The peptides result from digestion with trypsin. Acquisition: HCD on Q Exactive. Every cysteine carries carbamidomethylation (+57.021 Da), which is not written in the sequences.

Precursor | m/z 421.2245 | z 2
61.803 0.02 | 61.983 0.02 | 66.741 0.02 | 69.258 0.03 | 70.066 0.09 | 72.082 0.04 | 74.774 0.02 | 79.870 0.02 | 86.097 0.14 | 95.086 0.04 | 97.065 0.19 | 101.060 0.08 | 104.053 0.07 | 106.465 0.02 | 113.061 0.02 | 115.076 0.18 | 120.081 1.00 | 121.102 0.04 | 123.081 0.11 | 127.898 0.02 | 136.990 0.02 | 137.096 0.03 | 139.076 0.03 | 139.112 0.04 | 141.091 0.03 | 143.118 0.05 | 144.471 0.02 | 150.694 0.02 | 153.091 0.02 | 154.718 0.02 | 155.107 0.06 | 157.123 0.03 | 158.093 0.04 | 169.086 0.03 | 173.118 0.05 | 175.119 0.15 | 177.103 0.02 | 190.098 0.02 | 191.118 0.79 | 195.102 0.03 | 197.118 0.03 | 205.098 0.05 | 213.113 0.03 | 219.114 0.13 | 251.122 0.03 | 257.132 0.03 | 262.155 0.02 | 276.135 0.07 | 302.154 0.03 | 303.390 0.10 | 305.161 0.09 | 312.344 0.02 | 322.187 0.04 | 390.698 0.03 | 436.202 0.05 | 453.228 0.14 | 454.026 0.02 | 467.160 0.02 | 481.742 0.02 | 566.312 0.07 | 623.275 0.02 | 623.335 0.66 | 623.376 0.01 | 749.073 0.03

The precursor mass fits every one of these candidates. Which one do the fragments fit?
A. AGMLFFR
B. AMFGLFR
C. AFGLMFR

AFGLMFR, choice C. b and y ion matches: 2 for A, 2 for B and 7 for C.

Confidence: 0.99
Peak labels:
m/z 86.097: immonium L/I
m/z 104.053: immonium M
m/z 120.081: immonium F
m/z 158.093: y1-NH3
m/z 175.119: y1
m/z 177.103: int FG-CO
m/z 191.118: a2
m/z 205.098: int FG
m/z 219.114: b2
m/z 276.135: b3
m/z 302.154: int GLM
m/z 305.161: y2-NH3
m/z 322.187: y2
m/z 436.202: y3-NH3
m/z 453.228: y3
m/z 566.312: y4
m/z 623.335: y5